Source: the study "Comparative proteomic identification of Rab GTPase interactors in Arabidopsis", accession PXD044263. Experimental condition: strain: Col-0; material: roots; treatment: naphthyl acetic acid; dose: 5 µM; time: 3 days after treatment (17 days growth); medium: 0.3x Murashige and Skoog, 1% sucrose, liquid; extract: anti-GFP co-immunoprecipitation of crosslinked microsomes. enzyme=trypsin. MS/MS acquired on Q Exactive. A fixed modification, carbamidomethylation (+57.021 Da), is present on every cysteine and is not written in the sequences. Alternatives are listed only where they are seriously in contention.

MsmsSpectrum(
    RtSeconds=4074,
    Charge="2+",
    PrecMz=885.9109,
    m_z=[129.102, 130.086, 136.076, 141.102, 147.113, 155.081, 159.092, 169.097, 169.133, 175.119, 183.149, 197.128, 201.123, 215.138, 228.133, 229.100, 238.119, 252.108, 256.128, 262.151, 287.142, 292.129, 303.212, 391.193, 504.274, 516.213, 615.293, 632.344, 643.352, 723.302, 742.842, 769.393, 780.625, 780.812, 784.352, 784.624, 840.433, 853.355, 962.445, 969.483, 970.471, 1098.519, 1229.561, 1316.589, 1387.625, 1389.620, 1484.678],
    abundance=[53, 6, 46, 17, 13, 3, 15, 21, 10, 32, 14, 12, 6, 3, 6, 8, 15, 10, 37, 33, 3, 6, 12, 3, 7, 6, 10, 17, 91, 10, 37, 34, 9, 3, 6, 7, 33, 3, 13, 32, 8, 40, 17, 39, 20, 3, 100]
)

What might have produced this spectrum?
1) (ac)-MIPASMEEAHQLESR (prob. 99%)

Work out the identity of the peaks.
- y13, 1484.678
- y9, 1098.519
- y11, 1316.589
- internal PAS, 256.128
- y13²⁺, 742.842
- y6, 769.393
- y2, 262.151
- y7, 840.433
- y8, 969.483
- y1, 175.119
- internal PA, 169.097
- y12, 1387.625
- y10, 1229.561
- internal PA-CO, 141.102
- internal PAS-H2O, 238.119
- y4, 504.274
- internal PASME, 516.213
- y3, 391.193
- b2, 287.142

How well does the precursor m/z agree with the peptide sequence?
Calc. m/z 885.9111, error -0.2 ppm.

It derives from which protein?
Cationic amino acid transporter 8, vacuolar (CAT8, Q9SHH0), residues 1 to 15.

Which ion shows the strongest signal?
The peak at m/z 1484.678 is the ion y13, which here means the last 13 residues (PASMEEAHQLESR), charge 1+.

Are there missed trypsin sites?
The peptide contains none.